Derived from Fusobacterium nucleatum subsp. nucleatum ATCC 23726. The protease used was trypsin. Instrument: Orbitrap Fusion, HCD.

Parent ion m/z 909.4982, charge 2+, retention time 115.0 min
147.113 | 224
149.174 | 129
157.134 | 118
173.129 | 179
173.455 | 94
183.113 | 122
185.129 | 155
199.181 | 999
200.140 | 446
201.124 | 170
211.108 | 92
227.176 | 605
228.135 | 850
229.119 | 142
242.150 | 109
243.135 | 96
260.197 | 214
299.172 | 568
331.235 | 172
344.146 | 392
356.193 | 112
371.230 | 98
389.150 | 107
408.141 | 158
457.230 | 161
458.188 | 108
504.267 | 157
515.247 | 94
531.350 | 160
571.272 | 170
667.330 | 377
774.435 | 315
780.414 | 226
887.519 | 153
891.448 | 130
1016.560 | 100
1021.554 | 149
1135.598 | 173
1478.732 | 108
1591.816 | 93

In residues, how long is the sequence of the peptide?
15 residues long.

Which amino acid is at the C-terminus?
Lysine (K)

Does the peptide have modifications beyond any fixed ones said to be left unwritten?
Modifications to report: none.

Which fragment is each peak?
147.11 → y1 +K
260.20 → y2 +I
504.27 → y4 +DE
667.33 → y5 +Y
780.41 → y6 +I
1021.55 → y8 +LQ
1135.60 → y9 +N
1478.73 → y12 +DDL
1591.82 → y13 +I
227.18 → b2 +II
371.23 → y3-H2O
891.45 → y7-NH3
199.18 → a2
344.15 → IDD internal
356.19 → NLQ internal
408.14 → YDE internal
457.23 → IIDD internal
458.19 → DDLN internal

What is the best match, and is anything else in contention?
IIIDDLNLQIYDEIK (high)